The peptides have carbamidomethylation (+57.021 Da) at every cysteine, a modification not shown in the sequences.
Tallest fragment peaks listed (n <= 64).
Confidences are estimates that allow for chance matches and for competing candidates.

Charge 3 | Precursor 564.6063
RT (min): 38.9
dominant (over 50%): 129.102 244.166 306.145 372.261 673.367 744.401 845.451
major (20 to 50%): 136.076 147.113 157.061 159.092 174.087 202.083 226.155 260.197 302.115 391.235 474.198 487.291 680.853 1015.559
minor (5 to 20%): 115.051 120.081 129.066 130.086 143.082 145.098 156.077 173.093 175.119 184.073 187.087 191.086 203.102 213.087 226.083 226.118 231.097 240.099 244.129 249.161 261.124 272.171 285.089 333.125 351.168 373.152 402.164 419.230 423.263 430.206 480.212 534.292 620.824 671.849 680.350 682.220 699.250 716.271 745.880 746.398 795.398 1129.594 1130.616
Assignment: NSMTENGLTAWDKPK
Match probability: 99%
Other contenders: none
Modifications: none; Calculated monoisotopic mass: 1690.7985 Da; Precursor error: -0.8 ppm; Matched intensity: 64%; Bond coverage: 11 of 14; Organism: Homo sapiens
Peaks accounted for: 129.102 -> y(1)-H2O | 130.086 -> y(1)-NH3 | 145.098 -> internal TA-CO | 147.113 -> y(1) | 159.092 -> imm(W) | 173.093 -> internal TA | 174.087 -> a(2) | 184.073 -> b(2)-H2O | 202.083 -> b(2) | 203.102 -> internal TE-CO | 213.087 -> internal TE-H2O | 226.155 -> y(2)-H2O | 231.097 -> internal TE | 244.129 -> internal DK | 244.166 -> y(2) | 302.115 -> internal WD | 333.125 -> b(3) | 372.261 -> y(3) | 373.152 -> internal AWD | 402.164 -> internal TENG | 430.206 -> internal WDK | 474.198 -> internal TAWD | 487.291 -> y(4) | 620.824 -> y(11)-H2O^2+ | 673.367 -> y(5) | 680.350 -> y(12)^2+ | 680.853 -> y(12)^2+ iso1 | 716.271 -> b(7)-H2O | 744.401 -> y(6) | 845.451 -> y(7) | 1015.559 -> y(9) | 1129.594 -> y(10)

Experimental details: The material is from Homo sapiens. The method of fragmentation was HCD.